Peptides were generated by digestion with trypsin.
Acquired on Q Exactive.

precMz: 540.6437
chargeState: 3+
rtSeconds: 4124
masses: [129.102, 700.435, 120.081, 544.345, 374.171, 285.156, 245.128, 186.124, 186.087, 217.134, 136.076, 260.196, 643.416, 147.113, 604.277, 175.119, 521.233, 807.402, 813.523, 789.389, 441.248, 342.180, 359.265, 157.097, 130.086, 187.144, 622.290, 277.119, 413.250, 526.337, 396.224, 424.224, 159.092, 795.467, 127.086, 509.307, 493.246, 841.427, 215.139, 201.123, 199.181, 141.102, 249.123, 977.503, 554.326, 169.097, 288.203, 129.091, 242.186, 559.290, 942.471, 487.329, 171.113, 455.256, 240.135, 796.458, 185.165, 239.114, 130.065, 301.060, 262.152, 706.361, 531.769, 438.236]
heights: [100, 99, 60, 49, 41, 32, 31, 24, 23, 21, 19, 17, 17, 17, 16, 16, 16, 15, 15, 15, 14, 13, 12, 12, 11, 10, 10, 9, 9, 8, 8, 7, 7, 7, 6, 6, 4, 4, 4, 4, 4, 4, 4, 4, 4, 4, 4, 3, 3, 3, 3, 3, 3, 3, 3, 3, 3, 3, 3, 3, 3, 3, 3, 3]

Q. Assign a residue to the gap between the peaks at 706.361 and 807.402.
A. The interval measures 101.041 and matches threonine (T), residue mass 101.048.

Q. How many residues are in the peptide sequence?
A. Length: 15 residues.

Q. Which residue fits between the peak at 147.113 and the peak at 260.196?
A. Difference 113.083, in line with leucine or isoleucine (L/I) (residue mass 113.084).

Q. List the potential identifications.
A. GKPFEFTIGVGQVIK, probability 99%

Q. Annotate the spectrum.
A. 120.081 is imm(F) | 129.102 is y1-H2O | 130.086 is y1-NH3 | 147.113 is y1 | 157.097 is internal GV | 169.097 is b2-NH3 | 171.113 is internal IG | 186.087 is internal GQ | 186.124 is b2 | 187.144 is internal TI-CO | 215.139 is internal TI | 217.134 is internal PF-CO | 242.186 is y2-H2O | 245.128 is internal PF | 249.123 is internal FT | 260.196 is y2 | 277.119 is internal FE | 285.156 is internal VGQ | 342.180 is internal GVGQ | 359.265 is y3 | 374.171 is internal PFE | 487.329 is y4 | 544.345 is y5 | 559.290 is b5 | 622.290 is internal PFEFT | 643.416 is y6 | 700.435 is y7 | 706.361 is b6 | 789.389 is b7-H2O | 807.402 is b7 | 813.523 is y8 | 977.503 is b9